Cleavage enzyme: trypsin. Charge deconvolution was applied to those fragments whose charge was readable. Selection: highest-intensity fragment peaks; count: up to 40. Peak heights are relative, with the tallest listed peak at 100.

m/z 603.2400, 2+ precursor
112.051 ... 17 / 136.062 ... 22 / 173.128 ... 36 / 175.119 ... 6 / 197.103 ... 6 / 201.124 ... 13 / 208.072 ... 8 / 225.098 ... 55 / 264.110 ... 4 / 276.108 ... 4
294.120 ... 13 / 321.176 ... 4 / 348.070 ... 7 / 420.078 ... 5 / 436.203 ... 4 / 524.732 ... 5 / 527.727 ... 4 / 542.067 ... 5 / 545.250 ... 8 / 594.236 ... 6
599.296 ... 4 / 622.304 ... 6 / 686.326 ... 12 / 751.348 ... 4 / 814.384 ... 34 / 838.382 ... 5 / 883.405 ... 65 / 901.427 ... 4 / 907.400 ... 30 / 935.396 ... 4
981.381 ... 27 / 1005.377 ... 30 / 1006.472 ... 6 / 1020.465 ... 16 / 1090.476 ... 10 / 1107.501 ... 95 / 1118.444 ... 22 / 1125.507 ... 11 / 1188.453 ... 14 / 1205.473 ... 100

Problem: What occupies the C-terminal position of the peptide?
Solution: Arginine, R.

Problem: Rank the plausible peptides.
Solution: SHS(+79.97)QSNFYR - near certain, 99%

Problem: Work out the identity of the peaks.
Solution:
175.12 y1+
599.30 y4+
686.33 y5+
814.38 y6+
981.38 y7+
1118.44 y8+
225.10 b2+
883.41 y7-H3PO4+
1020.47 y8-H3PO4+
294.12 b3-H3PO4+
197.10 a2+
594.24 precursor-H2O++
1205.47 precursor+

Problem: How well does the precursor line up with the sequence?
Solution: The m/z should be 603.2404 in theory, so the error is -0.7 ppm.

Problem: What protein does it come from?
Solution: Cold shock domain-containing protein E1 (A0A913X5J5), residues 41 to 49.

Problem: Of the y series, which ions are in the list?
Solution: y1, y4, y5, y6, y7 and y8.